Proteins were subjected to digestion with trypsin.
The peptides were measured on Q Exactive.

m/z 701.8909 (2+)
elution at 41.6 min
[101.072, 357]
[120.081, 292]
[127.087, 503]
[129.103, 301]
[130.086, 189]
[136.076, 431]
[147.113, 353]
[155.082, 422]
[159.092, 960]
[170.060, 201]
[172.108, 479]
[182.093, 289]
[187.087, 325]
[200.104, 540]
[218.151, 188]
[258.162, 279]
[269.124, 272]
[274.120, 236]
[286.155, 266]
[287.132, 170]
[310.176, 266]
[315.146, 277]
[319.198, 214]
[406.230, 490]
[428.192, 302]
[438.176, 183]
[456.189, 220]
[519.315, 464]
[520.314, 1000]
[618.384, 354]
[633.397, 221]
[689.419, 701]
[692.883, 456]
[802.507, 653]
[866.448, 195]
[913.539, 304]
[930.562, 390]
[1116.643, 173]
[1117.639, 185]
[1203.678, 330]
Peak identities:
- 159.092: immonium W
- 689.419: y7
- 802.507: y8
- 200.104: b2
- 406.230: y4
- 172.108: a2
- 519.315: y5
- 692.883: p-H2O(2+)
- 930.562: y9
- 101.072: a1
- 618.384: y6
- 147.113: y1
- 1203.678: y11
- 913.539: y9-NH3
- 129.103: y1-H2O
- 182.093: b2-H2O
- 315.146: internal-WQ
- 269.124: b3-H2O
- 274.120: internal-SW
- 456.189: b4-NH3
- 319.198: y3
- 866.448: b8-H2O
- 130.086: y1-NH3
- 218.151: y2
- 1117.639: y10 M+1
- 1116.643: y10
- 287.132: b3
Rank 1: QASWQLAVLSTAK [99%]
Calculated monoisotopic mass: 1401.7616 Da
Share of listed intensity explained: 67%
Cleavages seen: 11 of 12
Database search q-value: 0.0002
Precursor neutral mass: 1401.767 Da